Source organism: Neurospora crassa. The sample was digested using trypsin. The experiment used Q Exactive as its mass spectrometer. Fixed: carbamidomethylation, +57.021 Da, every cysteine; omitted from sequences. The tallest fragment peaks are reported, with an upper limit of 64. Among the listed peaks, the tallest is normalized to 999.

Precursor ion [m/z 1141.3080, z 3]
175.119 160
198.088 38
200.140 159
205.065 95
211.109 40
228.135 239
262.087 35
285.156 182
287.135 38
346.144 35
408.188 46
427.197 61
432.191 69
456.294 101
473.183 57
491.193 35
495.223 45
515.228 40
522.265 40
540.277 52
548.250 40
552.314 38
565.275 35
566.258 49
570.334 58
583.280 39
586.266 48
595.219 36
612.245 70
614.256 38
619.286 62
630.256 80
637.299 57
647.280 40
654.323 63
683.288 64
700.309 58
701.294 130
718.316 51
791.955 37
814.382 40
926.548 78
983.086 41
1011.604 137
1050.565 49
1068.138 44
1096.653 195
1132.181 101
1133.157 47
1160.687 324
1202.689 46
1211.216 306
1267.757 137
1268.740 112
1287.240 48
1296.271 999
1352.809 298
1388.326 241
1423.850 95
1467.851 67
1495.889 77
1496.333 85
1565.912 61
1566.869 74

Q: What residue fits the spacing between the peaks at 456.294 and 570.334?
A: It works out to 114.040, which fits asparagine (N) (residue mass 114.043).

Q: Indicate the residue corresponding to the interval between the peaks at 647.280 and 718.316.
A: Here the gap is 71.036, a match for alanine (A) with its residue mass of 71.037.

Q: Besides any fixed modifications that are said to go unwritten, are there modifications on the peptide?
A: Modified: yes (oxidation on M4).

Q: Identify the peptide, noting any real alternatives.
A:
* NLGM(+15.99)GSAAIGLTGAGIGIGLVFAALLNGVARNPALR (99%)

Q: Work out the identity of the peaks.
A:
y1	175.119
a2	200.140
int(GM(+15.99))	205.065
b2-NH3	211.109
b2	228.135
int(GM(+15.99)G)	262.087
b3	285.156
int(GSAA)	287.135
b4	432.191
y4	456.294
y5	570.334
b7-CH4SO	583.280
a7	619.286
b7-NH3	630.256
b7	647.280
b8-CH4SO	654.323
b8-H2O	700.309
b8-NH3	701.294
b8	718.316
y15(2+)	791.955
b9-NH3	814.382
y18(2+)	926.548
y19(2+)	983.086
y20(2+)	1011.604
y10-NH3	1050.565
y21(2+)	1068.138
y22(2+)	1096.653
y23(2+)	1132.181
y24(2+)	1160.687
y25-NH3(2+)	1202.689
y25(2+)	1211.216
y26(2+)	1267.757
y27-H2O(2+)	1287.240
y27(2+)	1296.271
y28(2+)	1352.809
y29(2+)	1388.326
y30(2+)	1423.850
y32(2+)	1495.889
y15-NH3	1565.912

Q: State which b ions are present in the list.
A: b2, b3, b4, b7 and b8.

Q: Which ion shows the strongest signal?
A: Peak at m/z 1296.271, assigned y27(2+): the last 27 residues (GLTGAGIGIGLVFAALLNGVARNPALR), charge 2+.